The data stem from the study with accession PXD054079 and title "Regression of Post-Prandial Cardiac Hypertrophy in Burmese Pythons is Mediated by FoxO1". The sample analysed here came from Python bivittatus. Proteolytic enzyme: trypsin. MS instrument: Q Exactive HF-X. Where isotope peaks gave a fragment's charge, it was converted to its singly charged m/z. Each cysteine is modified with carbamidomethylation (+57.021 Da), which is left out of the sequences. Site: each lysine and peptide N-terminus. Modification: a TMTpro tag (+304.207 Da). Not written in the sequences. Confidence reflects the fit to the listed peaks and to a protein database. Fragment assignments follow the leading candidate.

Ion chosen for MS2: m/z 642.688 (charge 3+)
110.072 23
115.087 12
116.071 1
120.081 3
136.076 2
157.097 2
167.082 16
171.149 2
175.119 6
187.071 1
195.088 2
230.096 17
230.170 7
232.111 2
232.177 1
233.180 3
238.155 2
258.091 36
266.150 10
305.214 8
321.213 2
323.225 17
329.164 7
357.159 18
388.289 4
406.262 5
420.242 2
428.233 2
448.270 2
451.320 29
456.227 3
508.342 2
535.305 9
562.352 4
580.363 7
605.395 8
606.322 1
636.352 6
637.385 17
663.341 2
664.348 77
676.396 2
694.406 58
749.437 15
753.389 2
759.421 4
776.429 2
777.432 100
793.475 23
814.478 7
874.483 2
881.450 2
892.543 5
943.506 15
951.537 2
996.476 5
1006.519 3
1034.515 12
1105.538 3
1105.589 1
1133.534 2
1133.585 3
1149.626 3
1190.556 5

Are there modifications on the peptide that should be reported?
No.

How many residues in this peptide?
It has 12 residues.

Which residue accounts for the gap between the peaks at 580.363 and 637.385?
It works out to 57.022, which fits glycine (G) (residue mass 57.021).

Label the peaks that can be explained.
  451.320 y_1 +K
  580.363 y_2 +E
  637.385 y_3 +G
  694.406 y_4 +G
  793.475 y_5 +V
  892.543 y_6 +V
  1149.626 y_8 +PC
  406.262 b_1 +T
  535.305 b_2 +E
  664.348 b_3 +E
  777.432 b_4 +I
  874.483 b_5 +P
  1034.515 b_6 +C
  1133.585 b_7 +V
  562.352 y_2-H2O
  676.396 y_4-H2O
  759.421 b_4-H2O
  636.352 a_3
  749.437 a_4
  1006.519 a_6
  1105.589 a_7
  157.097 int VG
  187.071 int GE
  230.096 int PC-CO
  258.091 int PC
  357.159 int PCV
  456.227 int PCVV
  305.214 tag ion

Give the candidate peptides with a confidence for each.
TEEIPCVVGGEK (confidence 0.99)

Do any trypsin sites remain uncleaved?
No.

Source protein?
Multifunctional fusion protein (ALDH4A1, A0A9F3QT64), residues 99 to 110.

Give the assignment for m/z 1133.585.
The m/z 1133.585 peak is b_7, meaning the first 7 residues (TEEIPCV), charge 1+.